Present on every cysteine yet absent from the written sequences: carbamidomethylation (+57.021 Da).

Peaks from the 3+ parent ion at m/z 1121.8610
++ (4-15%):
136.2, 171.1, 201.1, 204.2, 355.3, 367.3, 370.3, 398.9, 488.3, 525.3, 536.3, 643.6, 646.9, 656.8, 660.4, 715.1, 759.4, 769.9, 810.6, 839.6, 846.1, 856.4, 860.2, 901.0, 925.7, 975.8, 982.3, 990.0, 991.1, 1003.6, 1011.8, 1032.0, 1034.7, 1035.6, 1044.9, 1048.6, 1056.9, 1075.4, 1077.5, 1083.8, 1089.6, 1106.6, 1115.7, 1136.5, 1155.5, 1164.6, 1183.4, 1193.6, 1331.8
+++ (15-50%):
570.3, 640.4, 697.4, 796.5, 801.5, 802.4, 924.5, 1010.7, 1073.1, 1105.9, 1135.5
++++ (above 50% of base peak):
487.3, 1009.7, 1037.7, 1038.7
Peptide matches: no confident match

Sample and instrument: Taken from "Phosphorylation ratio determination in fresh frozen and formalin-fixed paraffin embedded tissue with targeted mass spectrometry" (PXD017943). Sample organism: Homo sapiens. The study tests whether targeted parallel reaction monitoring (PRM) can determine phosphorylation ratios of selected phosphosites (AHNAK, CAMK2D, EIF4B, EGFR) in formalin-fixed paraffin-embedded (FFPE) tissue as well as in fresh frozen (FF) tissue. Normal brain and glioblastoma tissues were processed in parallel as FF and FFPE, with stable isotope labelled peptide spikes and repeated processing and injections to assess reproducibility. Sample details: material: fresh frozen brain tissue; clinical group: glioblastoma multiforme. Note that the instrument was Orbitrap Fusion Lumos. Fragment tolerance: 0.5 m/z.